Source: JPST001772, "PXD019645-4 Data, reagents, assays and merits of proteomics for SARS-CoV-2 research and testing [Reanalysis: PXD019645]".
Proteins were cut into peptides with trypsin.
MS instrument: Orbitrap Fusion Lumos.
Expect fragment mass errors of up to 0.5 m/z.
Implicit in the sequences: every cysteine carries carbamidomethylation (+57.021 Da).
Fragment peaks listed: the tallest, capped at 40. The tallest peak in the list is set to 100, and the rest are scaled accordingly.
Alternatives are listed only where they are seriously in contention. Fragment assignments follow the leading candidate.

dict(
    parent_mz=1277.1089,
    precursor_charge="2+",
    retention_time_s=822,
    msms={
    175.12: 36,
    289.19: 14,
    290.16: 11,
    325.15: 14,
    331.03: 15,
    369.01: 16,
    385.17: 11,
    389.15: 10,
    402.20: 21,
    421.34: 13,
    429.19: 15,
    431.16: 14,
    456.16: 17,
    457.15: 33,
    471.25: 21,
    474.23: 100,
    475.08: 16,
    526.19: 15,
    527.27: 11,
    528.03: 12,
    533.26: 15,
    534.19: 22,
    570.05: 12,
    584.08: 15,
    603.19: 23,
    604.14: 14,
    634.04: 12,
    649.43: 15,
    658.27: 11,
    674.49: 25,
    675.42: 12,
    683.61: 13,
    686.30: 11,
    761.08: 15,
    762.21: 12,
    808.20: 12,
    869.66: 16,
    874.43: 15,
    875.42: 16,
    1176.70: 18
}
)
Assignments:
y1 +R: 175.12
y4 +PTT: 474.23
y5 +E: 603.19
y6 +A: 674.49
y8 +LS: 874.43
y11 +MGN: 1176.70
y4-H2O: 456.16
y4-NH3: 457.15
y4 isotope: 475.08
y6 isotope: 675.42
Best hit: VSSSSALCQCIAIMGNLSAEPTTR (prob. 0.90)
PTMs: only the fixed ones
Monoisotopic mass: 2552.2033 Da
Precursor mass error: -0.0 ppm
Share of listed intensity explained: 41%
Backbone bonds with an ion: 6 of 23
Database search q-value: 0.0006
Order taken from the database: V1-I13, M14-N16, L17-S18, P21-T23